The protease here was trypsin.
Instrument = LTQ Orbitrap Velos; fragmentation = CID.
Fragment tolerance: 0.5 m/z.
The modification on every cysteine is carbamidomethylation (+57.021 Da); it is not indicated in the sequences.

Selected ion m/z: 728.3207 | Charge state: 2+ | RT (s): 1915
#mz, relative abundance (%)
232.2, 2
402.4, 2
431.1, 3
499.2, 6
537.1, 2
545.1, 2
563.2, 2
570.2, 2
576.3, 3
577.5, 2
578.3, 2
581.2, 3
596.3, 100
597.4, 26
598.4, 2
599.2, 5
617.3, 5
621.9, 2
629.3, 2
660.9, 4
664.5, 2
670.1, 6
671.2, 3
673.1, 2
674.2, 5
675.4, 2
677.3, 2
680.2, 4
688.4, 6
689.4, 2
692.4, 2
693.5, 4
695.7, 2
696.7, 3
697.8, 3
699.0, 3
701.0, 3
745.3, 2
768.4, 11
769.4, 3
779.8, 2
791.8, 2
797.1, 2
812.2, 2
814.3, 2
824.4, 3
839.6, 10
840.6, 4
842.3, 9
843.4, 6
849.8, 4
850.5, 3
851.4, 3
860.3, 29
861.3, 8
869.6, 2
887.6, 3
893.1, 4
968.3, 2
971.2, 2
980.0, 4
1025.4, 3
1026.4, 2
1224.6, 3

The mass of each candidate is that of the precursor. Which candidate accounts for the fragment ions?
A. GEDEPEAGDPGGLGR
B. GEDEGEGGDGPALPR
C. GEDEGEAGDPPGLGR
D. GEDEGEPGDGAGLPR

Option C. Counting the matched b and y ions gives 7 for A, 7 for B, 15 for C and 7 for D.

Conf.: 99%
Assigned peaks: 232.2: y2 +GR | 499.2: y5 +PGL | 596.3: y6 +P | 768.4: y8 +GD | 839.6: y9 +A | 1025.4: y11 +GE | 431.1: b4 | 617.3: b6 +GE | 688.4: b7 +A | 745.3: b8 +G | 860.3: b9 +D | 1224.6: b13 | 693.5: y7-H2O | 599.2: b6-H2O | 842.3: b9-H2O | 597.4: y6 13C | 689.4: b7 13C | 769.4: y8 13C | 840.6: y9 13C | 861.3: b9 13C